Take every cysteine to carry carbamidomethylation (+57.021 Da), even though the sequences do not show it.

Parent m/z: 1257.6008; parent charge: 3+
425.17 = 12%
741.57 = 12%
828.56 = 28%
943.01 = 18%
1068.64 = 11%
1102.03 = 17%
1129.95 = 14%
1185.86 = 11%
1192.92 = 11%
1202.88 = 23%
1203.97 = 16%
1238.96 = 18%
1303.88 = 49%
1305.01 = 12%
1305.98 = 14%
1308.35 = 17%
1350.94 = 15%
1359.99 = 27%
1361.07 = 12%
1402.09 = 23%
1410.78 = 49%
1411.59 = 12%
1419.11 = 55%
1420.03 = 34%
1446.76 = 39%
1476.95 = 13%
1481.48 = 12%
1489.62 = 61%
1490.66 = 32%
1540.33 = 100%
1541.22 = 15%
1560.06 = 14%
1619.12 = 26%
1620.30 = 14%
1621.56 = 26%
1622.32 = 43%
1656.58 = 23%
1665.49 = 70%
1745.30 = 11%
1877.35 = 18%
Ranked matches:
- AQELSYTSATTTDQ[Deamidated]HGLAEFSIDTTCISGSSLHIK (confidence 75%)
Neutral mass: 3769.781 Da
Fragment ions:
y29++: 1540.33
y31++: 1665.49
y28++: 1489.62
y13: 1419.11
y26++: 1410.78
y12: 1303.88
y13 iso1: 1420.03
y8: 828.56
y15: 1619.12
y11: 1202.88
y31-H2O++: 1656.58
y26-H2O++ or y13-NH3: 1402.09
y10: 1102.03
y11 iso1: 1203.97
y15 iso1: 1620.30
y12 iso1: 1305.01
y7: 741.57
y22-H2O++: 1192.92

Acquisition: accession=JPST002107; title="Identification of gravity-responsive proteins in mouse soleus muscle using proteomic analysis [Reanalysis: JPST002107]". Source organism: Mus musculus. The peptides come from proteins digested with trypsin. For these measurements the instrument was LTQ Orbitrap Elite and fragmentation was done by CID. Fragment masses are of low resolution, good to about 0.5 m/z.